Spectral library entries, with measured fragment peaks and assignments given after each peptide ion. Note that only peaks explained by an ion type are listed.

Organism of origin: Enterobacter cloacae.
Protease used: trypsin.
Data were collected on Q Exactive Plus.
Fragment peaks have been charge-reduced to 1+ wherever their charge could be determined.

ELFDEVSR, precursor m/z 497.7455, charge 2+
<peaks>
mz 72.082 intensity 441 (immonium V)
mz 84.045 intensity 164 (immonium E-H2O)
mz 86.097 intensity 999 (immonium L/I)
mz 102.056 intensity 100 (a1)
mz 112.087 intensity 36 (immonium R-NH3)
mz 120.081 intensity 677 (immonium F)
mz 158.093 intensity 62 (y1-NH3)
mz 159.113 intensity 53 (int VS-CO)
mz 175.119 intensity 275 (y1)
mz 187.108 intensity 54 (int VS)
mz 215.139 intensity 270 (a2)
mz 225.123 intensity 42 (b2-H2O)
mz 235.107 intensity 40 (int FD-CO)
mz 243.135 intensity 59 (b2)
mz 262.152 intensity 99 (y2)
mz 263.104 intensity 89 (int FD)
mz 361.220 intensity 116 (y3)
mz 490.264 intensity 226 (y4)
mz 605.290 intensity 320 (y5)
mz 752.357 intensity 373 (y6)
</peaks>
Probability correct: 0.99

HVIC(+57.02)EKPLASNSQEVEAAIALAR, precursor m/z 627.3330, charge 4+
<peaks>
mz 175.120 intensity 165 (y1)
mz 237.135 intensity 171 (b2)
mz 359.241 intensity 155 (y3)
mz 430.278 intensity 448 (y4)
mz 543.363 intensity 399 (y5)
mz 614.400 intensity 407 (y6)
mz 685.438 intensity 511 (y7)
mz 814.482 intensity 635 (y8)
mz 913.551 intensity 147 (y9)
mz 1048.560 intensity 137 (b9)
mz 1336.674 intensity 166 (b12)
mz 1446.715 intensity 115 (b13-H2O)
mz 1464.732 intensity 285 (b13)
mz 1576.758 intensity 250 (b14-NH3)
mz 1593.770 intensity 999 (b14)
mz 1692.845 intensity 235 (b15)
mz 1821.882 intensity 186 (b16)
</peaks>
Probability correct: 0.98

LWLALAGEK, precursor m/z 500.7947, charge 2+
<peaks>
mz 84.045 intensity 39 (immonium E-H2O)
mz 84.082 intensity 110 (immonium K-NH3)
mz 86.097 intensity 999 (immonium L/I)
mz 102.056 intensity 45 (immonium E)
mz 129.103 intensity 94 (y1-H2O)
mz 130.087 intensity 52 (y1-NH3)
mz 147.113 intensity 95 (y1)
mz 157.134 intensity 48 (int LA-CO)
mz 159.092 intensity 63 (immonium W)
mz 185.129 intensity 50 (int LA)
mz 187.071 intensity 28 (int GE)
mz 258.108 intensity 41 (int AGE)
mz 272.177 intensity 178 (a2)
mz 298.213 intensity 20 (int LAL)
mz 300.172 intensity 138 (b2)
mz 333.176 intensity 43 (y3)
mz 404.216 intensity 67 (y4)
mz 517.299 intensity 57 (y5)
mz 588.336 intensity 123 (y6)
mz 701.423 intensity 350 (y7)
mz 887.504 intensity 41 (y8)
</peaks>
Probability correct: 0.99